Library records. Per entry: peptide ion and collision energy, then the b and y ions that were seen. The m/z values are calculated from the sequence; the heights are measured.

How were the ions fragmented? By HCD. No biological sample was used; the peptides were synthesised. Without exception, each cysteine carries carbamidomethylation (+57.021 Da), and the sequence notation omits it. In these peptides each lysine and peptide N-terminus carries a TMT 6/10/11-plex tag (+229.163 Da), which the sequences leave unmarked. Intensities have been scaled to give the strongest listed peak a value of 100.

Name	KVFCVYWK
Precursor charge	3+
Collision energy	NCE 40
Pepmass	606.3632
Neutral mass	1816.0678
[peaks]
#1 294.218; 37 b1++
#2 343.752; 31 b2++
#3 376.276; 91 y1
#4 417.286; 41 b3++
#5 497.301; 100 b4++
#6 546.836; 42 b5++
#7 562.355; 85 y2
#8 587.428; 26 b1
#9 628.367; 24 b6++
#10 686.497; 13 b2
#11 721.407; 2 b7++
#12 725.418; 71 y3
#13 824.487; 22 y4
#14 833.565; 14 b3
#15 984.517; 16 y5
#16 993.596; 22 b4
#17 1092.664; 13 b5
#18 1131.586; 15 y6
#19 1230.654; 10 y7
#20 1255.727; 9 b6

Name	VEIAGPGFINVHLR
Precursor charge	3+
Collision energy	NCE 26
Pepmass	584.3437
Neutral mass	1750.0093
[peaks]
#1 175.119; 13 y1
#2 213.135; 5 y3++
#3 262.669; 4 y4++
#4 288.203; 14 y2
#5 319.690; 15 y5++
#6 329.239; 3 b1
#7 376.232; 26 y6++
#8 425.262; 34 y3
#9 449.767; 19 y7++
#10 458.281; 12 b2
#11 478.277; 5 y8++
#12 524.330; 22 y4
#13 526.804; 99 y9++
#14 555.314; 53 y10++
#15 571.365; 33 b3
#16 590.833; 7 y11++
#17 638.373; 92 y5
#18 642.402; 52 b4
#19 699.424; 100 b5
#20 732.414; 10 b12++
#21 751.457; 46 y6
#22 788.956; 6 b13++
#23 853.498; 50 b7
#24 898.526; 13 y7
#25 955.547; 20 y8
#26 1000.567; 25 b8
#27 1052.600; 7 y9
#28 1109.621; 5 y10
#29 1113.651; 4 b9
#30 1227.693; 2 b10
#31 1326.762; 2 b11

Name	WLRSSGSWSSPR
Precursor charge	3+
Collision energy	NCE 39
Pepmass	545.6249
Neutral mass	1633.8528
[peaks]
#1 175.119; 83 y1
#2 272.172; 34 y2
#3 316.661; 5 y5++
#4 343.221; 40 b3++
#5 359.204; 26 y3
#6 386.737; 6 b4++
#7 416.250; 59 b1
#8 446.236; 100 y4
#9 458.764; 7 b6++
#10 502.280; 30 b7++
#11 529.334; 43 b2
#12 595.319; 34 b8++
#13 610.313; 15 y11++
#14 632.315; 44 y5
#15 638.835; 50 b9++
#16 682.351; 37 b10++
#17 719.347; 28 y6
#18 776.369; 35 y7
#19 863.401; 22 y8
#20 950.433; 37 y9
#21 1003.552; 6 b7

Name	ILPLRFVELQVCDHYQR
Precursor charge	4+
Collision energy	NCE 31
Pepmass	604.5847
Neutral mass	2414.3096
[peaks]
#1 175.119; 14 y1
#2 302.154; 27 y4++
#3 303.178; 10 y2
#4 343.254; 7 b1
#5 359.667; 7 y5++
#6 411.792; 9 b5++
#7 439.682; 16 y6++
#8 456.338; 13 b2
#9 466.241; 28 y3
#10 485.326; 11 b6++
#11 489.217; 12 y7++
#12 534.860; 9 b7++
#13 553.246; 3 y8++
#14 599.381; 74 b8++
#15 603.300; 27 y4
#16 609.788; 6 y9++
#17 650.699; 10 b14+++
#18 655.924; 66 b9++
#19 674.309; 6 y10++
#20 691.695; 3 y16+++
#21 718.327; 31 y5
#22 719.953; 100 b10++
#23 747.740; 12 b16+++
#24 769.487; 28 b11++
#25 797.378; 6 y12++
#26 849.502; 6 b12++
#27 878.357; 46 y6
#28 907.016; 28 b13++
#29 977.426; 22 y7
#30 1037.039; 3 y16++
#31 1105.484; 3 y8
#32 1197.756; 3 b8

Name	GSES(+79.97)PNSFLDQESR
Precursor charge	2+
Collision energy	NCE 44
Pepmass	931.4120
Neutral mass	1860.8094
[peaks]
#1 175.119; 75 y1
#2 262.151; 93 y2
#3 287.192; 41 b1
#4 374.224; 44 b2
#5 391.194; 8 y3
#6 503.266; 50 b3
#7 519.252; 100 y4
#8 634.279; 9 y5
#9 747.363; 6 y6
#10 981.464; 5 y8
#11 1192.559; 10 y10